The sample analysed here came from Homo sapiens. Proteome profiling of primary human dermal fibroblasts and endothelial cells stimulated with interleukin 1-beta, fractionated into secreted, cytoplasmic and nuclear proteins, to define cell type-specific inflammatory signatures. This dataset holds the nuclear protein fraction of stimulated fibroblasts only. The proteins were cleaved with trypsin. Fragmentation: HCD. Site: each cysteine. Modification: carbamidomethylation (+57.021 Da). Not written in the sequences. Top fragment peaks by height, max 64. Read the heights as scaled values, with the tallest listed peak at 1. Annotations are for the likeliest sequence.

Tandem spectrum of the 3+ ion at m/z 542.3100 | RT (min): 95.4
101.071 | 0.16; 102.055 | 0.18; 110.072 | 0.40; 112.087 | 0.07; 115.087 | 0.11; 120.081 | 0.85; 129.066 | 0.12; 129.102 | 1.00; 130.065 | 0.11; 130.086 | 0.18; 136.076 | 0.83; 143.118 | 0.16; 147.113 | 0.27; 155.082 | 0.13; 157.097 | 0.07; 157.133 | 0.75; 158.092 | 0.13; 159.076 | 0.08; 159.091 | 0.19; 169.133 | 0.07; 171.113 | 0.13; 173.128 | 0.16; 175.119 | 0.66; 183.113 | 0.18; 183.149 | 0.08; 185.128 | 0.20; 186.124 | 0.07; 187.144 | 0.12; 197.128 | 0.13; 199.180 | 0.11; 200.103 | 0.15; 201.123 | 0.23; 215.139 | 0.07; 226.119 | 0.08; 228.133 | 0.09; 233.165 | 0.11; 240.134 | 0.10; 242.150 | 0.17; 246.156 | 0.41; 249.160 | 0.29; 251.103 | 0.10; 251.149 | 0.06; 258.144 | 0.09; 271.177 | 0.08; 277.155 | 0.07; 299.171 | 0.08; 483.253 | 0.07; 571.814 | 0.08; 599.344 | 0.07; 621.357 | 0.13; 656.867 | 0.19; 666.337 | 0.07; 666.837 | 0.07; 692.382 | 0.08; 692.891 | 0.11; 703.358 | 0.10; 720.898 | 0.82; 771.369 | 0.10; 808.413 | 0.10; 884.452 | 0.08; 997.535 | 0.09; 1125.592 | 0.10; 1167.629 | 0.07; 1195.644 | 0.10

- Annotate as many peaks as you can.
  175.119 y1
246.156 y2
571.814 y9++
621.357 y10++
656.867 y11++
692.382 y12++
720.898 y13++
185.128 b2
242.150 b3
158.092 y1-NH3
771.369 y6-NH3
884.452 y7-NH3
997.535 y8-NH3
1125.592 y9-NH3
157.133 a2
200.103 int GAA
299.171 int AVQ
101.071 imm Q
102.055 imm E
112.087 imm R-NH3

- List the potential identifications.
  {"ALGAAVQLLREQEAR": 0.99}

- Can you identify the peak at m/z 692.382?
  The ion y12++ accounts for m/z 692.382: the last 12 residues (AAVQLLREQEAR), charge 2+.